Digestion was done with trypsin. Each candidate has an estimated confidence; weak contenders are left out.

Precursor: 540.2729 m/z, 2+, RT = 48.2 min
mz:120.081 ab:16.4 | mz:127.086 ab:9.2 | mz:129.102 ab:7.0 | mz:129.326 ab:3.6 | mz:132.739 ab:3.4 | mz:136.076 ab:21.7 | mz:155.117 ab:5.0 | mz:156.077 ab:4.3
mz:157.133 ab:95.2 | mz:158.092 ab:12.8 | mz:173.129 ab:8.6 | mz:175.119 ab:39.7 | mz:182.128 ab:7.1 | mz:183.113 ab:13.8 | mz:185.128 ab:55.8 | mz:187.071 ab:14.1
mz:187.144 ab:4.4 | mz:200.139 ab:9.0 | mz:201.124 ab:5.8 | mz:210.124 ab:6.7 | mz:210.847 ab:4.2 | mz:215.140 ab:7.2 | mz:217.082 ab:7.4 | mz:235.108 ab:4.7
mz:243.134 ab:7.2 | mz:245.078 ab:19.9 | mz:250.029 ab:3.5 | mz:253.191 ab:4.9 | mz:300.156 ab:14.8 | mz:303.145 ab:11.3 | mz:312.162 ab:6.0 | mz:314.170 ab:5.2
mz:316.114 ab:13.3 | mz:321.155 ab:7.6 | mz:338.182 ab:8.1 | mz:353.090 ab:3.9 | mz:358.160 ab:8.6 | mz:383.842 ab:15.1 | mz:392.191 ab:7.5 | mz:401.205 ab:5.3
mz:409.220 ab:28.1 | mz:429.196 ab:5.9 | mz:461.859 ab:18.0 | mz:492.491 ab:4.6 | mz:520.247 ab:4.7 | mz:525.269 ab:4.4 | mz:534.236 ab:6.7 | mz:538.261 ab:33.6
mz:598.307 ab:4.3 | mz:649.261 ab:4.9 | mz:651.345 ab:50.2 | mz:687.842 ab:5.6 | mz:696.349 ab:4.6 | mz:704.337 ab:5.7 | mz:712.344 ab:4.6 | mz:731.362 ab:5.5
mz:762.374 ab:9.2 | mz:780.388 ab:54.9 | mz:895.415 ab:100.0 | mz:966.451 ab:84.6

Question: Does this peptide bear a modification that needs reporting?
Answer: No modifications to list.

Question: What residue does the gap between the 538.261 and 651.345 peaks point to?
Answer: They sit 113.084 apart, and that matches leucine or isoleucine (L/I) (residue mass 113.084).

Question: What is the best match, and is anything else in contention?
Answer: IADELEAYR
How sure: 99%
Close rivals: none found

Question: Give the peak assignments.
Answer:
m/z 175.119: y_1
m/z 338.182: y_2
m/z 409.220: y_3
m/z 538.261: y_4
m/z 651.345: y_5
m/z 780.388: y_6
m/z 895.415: y_7
m/z 966.451: y_8
m/z 185.128: b_2
m/z 300.156: b_3
m/z 429.196: b_4
m/z 158.092: y_1-NH3
m/z 321.155: y_2-NH3
m/z 392.191: y_3-NH3
m/z 520.247: y_4-H2O
m/z 762.374: y_6-H2O
m/z 157.133: a_2
m/z 401.205: a_4
m/z 187.071: int(AD)
m/z 215.140: int(EL-CO)
m/z 217.082: int(DE-CO)
m/z 235.108: int(AY)
m/z 243.134: int(EL)
m/z 245.078: int(DE)
m/z 314.170: int(LEA)
m/z 316.114: int(ADE)
m/z 358.160: int(DEL)
m/z 136.076: immonium Y

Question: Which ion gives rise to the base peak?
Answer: It is y_7 at m/z 895.415: the last 7 residues (DELEAYR), charge 1+.

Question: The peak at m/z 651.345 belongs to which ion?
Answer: The annotation at m/z 651.345 is y_5, which stands for the last 5 residues (LEAYR), charge 1+.

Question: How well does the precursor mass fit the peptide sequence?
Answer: Against the calculated m/z of 540.2720, the error is +1.6 ppm.

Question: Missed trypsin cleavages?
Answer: Missed sites: 0.